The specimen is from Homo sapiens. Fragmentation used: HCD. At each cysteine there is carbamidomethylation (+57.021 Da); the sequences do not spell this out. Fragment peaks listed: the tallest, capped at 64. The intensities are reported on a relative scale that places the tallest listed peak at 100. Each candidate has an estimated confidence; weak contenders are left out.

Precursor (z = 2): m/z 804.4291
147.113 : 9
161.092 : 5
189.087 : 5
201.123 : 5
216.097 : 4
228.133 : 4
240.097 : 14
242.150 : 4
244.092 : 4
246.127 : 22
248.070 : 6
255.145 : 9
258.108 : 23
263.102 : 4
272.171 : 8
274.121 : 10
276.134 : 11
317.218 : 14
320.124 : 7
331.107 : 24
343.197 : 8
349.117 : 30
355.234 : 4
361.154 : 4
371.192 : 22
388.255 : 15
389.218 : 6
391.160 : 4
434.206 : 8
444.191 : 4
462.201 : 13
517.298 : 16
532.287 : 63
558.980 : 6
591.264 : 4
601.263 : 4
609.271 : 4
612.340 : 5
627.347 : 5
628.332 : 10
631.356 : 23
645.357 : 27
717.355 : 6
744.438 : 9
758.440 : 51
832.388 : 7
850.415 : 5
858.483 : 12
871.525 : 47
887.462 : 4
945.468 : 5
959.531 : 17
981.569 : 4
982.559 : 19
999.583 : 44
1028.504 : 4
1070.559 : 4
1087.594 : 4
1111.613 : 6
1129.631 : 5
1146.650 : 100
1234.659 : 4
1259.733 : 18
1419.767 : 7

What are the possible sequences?
#1 TSCIFQLLQEAGIK - firm

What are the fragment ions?
mz,ion
147.113,y1
317.218,y3
388.255,y4
517.298,y5
645.357,y6
758.440,y7
871.525,y8
999.583,y9
1146.650,y10
1259.733,y11
1419.767,y12
189.087,b2
349.117,b3
462.201,b4
609.271,b5
850.415,b7
627.347,y6-18
628.332,y6-17
981.569,y9-18
982.559,y9-17
1129.631,y10-17
331.107,b3-18
444.191,b4-18
591.264,b5-18
161.092,a2
434.206,a4
240.097,internal QE-18
242.150,internal QL
246.127,internal CI-28
248.070,internal SC
258.108,internal QE
274.121,internal CI
276.134,internal FQ
355.234,internal QLL
361.154,internal SCI
371.192,internal LQE
389.218,internal IFQ

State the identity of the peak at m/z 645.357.
m/z 645.357, ion y6, the last 6 residues (QEAGIK), charge 1+.

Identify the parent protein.
Bifunctional phosphoribosylaminoimidazole carboxylase/phosphoribosylaminoimidazole succinocarboxamide synthetase (PAICS, P22234), residues 61 to 74.